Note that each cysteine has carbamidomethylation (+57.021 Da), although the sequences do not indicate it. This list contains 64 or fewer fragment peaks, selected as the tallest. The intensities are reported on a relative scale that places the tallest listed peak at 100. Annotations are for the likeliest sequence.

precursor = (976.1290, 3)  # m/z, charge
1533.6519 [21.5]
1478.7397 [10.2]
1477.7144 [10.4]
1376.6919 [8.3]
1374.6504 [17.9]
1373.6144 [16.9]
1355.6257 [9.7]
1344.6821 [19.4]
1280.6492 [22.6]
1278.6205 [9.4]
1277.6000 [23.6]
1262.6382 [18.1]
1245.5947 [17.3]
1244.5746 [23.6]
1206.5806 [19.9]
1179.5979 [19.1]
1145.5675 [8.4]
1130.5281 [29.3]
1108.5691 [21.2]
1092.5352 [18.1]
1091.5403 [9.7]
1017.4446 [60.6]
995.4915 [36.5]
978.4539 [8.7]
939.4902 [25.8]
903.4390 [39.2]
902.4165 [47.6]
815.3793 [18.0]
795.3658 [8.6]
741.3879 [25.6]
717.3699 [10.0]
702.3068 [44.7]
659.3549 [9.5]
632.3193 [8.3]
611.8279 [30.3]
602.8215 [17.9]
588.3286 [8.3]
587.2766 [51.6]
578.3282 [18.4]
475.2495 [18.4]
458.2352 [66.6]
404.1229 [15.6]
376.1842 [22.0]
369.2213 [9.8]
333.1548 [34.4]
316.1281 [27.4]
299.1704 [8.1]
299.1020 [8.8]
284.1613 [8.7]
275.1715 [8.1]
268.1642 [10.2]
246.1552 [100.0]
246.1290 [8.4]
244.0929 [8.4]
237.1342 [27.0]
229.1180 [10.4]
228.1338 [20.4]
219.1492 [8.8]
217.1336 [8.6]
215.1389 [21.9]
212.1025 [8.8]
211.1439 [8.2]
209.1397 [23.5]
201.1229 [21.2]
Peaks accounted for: int. SI = 201.1229; int. PN = 212.1025; int. TL = 215.1389; int. NL = 228.1338; int. LD = 229.1180; int. EN = 244.0929; y2 = 246.1552; int. CEN = 404.1229; y4 = 458.2352; y5 = 587.2766; b11-17^2 = 632.3193; y6 = 702.3068; b6 = 795.3658; y7 = 815.3793; y8 = 902.4165; b8-17 = 978.4539; b8 = 995.4915; y9 = 1017.4446; b9-17 = 1091.5403; b9 = 1108.5691; y10 = 1130.5281; b10 = 1179.5979; y11 = 1244.5746; b11-18 = 1262.6382; b11 = 1280.6492; y12 = 1373.6144; b12-17 = 1376.6919; y13 = 1533.6519
Hits:
1) YPNKYESIIATLCENLDSLDEPDAR (almost certain)
Modifications: only the fixed ones; Share of listed intensity explained: 56%; From protein: AP-2 complex subunit beta (AP2B1, P63010); Position in protein: 421-445

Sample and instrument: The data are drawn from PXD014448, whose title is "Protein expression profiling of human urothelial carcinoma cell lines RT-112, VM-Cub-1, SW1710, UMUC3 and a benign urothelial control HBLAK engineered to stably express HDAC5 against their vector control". The origin of the sample is Homo sapiens. Recorded for this sample: strain: UM-UC-3; material: cultured cells; genotype: HDAC5 overexpression (lentiviral); health: urothelial carcinoma; medium: DMEM GlutaMAX with 10% fetal calf serum. Digestion protease: trypsin. Instrument used: Q Exactive. Fragmentation used: HCD.